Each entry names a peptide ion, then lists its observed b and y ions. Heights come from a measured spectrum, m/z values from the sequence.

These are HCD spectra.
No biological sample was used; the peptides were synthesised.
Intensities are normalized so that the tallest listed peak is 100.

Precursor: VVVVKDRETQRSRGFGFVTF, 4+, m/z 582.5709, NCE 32
166.09 29 y1
199.14 14 b2
267.13 12 y2
298.21 2 b3
563.29 3 y14^3
640.40 1 b6
644.33 4 y16^3
654.69 17 b17^3
677.36 17 y17^3
687.72 21 b18^3
701.86 1 y12^2
710.38 100 y18^3
721.40 19 b19^3
743.40 29 y19^3
981.54 2 b17^2

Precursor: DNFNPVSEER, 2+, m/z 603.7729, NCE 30
175.12 4 y1
230.08 52 b2
304.16 7 y2
358.68 14 y6^2
377.15 12 b3
415.70 2 y7^2
433.20 4 y3
491.19 3 b4
520.24 19 y4
588.24 1 b5
619.30 6 y5
716.36 100 y6
830.40 31 y7
977.47 11 y8

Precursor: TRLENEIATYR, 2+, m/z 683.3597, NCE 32
175.12 67 y1
623.35 67 y5
743.37 67 b6
866.44 67 y7
1108.56 100 y9

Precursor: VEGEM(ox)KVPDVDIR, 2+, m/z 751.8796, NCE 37
175.12 13 y1
229.12 11 b2
286.14 7 b3
288.20 100 y2
403.23 3 y3
415.18 6 b4
502.30 19 y4
562.22 2 b5
617.33 3 y5
637.82 2 y11^2
690.31 4 b6
714.38 76 y6
789.38 6 b7
813.45 23 y7
941.54 12 y8
1088.58 1 y9

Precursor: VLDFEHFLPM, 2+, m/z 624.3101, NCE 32
150.06 2 y1
213.16 9 b2
247.11 100 y2
328.19 3 b3
360.20 1 y3
604.30 2 b5
644.32 1 y5
741.36 17 b6
888.43 35 b7
1001.51 26 b8
1035.46 6 y8
1148.54 2 y9

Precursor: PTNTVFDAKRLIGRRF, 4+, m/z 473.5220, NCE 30
166.09 70 y1
199.11 15 b2
313.15 3 b3
322.19 5 y2
372.91 36 y9^3
411.25 2 y10^3
460.27 14 y11^3
478.29 3 y3
493.30 15 y12^3
526.98 26 y13^3
535.31 7 y4
558.86 18 y9^2
564.99 77 y14^3
598.68 100 y15^3
616.37 9 y10^2
689.91 26 y11^2
739.44 19 y12^2
789.96 18 y13^2

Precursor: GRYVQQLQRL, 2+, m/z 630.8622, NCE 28
214.13 30 b2
288.20 20 y2
377.19 20 b3
416.26 20 y3
423.24 20 b7^2
476.26 20 b4
487.26 10 b8^2
529.35 30 y4
565.31 100 b9^2
602.35 20 y9^2
604.32 30 b5
657.40 40 y5
732.38 40 b6
785.46 60 y6
845.46 60 b7
884.53 40 y7
973.52 40 b8
1047.59 90 y8

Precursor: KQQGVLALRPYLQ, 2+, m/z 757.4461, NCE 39
147.08 75 y1
257.16 46 b2
260.16 29 y2
385.22 12 b3
520.28 33 y4
541.31 8 b5
627.87 6 b11^2
654.39 4 b6
676.38 19 y5
789.46 33 y6
860.50 58 y7
973.58 96 y8
1072.65 17 y9
1129.67 100 y10
1257.73 90 y11
1385.79 23 y12

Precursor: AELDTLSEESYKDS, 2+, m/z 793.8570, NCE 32
106.05 2 y1
201.09 100 b2
221.08 5 y2
314.17 13 b3
349.17 41 y3
429.20 11 b4
512.24 23 y4
530.25 13 b5
599.27 20 y5
643.33 4 b6
728.31 13 y6
730.36 1 b7
857.35 11 y7
944.38 43 y8
1057.47 16 y9
1158.52 16 y10
1273.54 20 y11
1386.63 11 y12

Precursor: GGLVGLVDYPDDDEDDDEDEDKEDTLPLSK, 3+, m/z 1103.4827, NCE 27
228.13 32 b3
234.14 2 y2
327.20 10 b4
384.22 15 b5
444.28 43 y4
497.31 30 b6
557.37 5 y5
596.38 15 b7
658.41 8 y6
711.40 8 b8
874.47 10 b9
902.48 2 y8
1030.58 5 y9
1054.44 8 y18^2
1086.55 2 b11
1111.95 8 y19^2
1145.60 2 y10
1169.46 5 y20^2
1217.99 100 y21^2
1274.65 2 y11
1299.52 40 y22^2
1357.04 52 y23^2
1389.67 5 y12
1406.57 45 y24^2
1463.11 2 y25^2
1491.62 25 y26^2
1518.72 5 y13
1541.16 2 y27^2

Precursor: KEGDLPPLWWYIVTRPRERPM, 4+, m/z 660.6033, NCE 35
150.06 7 y1
247.11 3 y2
258.14 7 b2
315.17 2 b3
320.67 14 b6^2
369.20 4 b7^2
393.21 3 y6^2
403.21 4 y3
418.91 1 y10^3
430.19 7 b4
473.26 5 y11^3
518.78 2 b9^2
521.78 3 y8^2
532.25 3 y4
535.29 12 y12^3
543.28 26 b5
571.32 9 y9^2
597.32 14 y13^3
627.86 25 y10^2
635.01 2 y14^3
640.33 8 b6
667.36 13 y15^3
699.71 100 y16^3
709.39 39 y11^2
737.41 16 y17^3
775.75 1 y18^3
785.41 2 y6
794.76 15 y19^3
802.43 34 y12^2
837.77 15 y20^3
850.47 15 b8
895.47 19 y13^2
952.01 4 y14^2
1000.54 25 y15^2
1036.55 7 b9
1049.06 23 y16^2

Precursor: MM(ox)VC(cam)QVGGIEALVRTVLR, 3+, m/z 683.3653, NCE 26
175.12 2 y1
279.08 38 b2
378.15 21 b3
464.31 2 y8^2
528.83 2 y9^2
538.18 4 b4
613.88 6 y11^2
642.39 50 y12^2
666.24 4 b5
691.93 25 y13^2
755.96 28 y14^2
765.31 6 b6
835.97 74 y15^2
885.51 100 y16^2
959.02 4 y17^2

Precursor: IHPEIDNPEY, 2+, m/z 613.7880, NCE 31
182.08 19 y1
251.15 28 b2
353.18 3 b6^2
408.18 19 y3
410.20 9 b7^2
458.73 3 b8^2
477.25 8 b4
590.33 6 b5
705.36 12 b6
819.40 100 b7
976.43 3 y8
1045.49 11 b9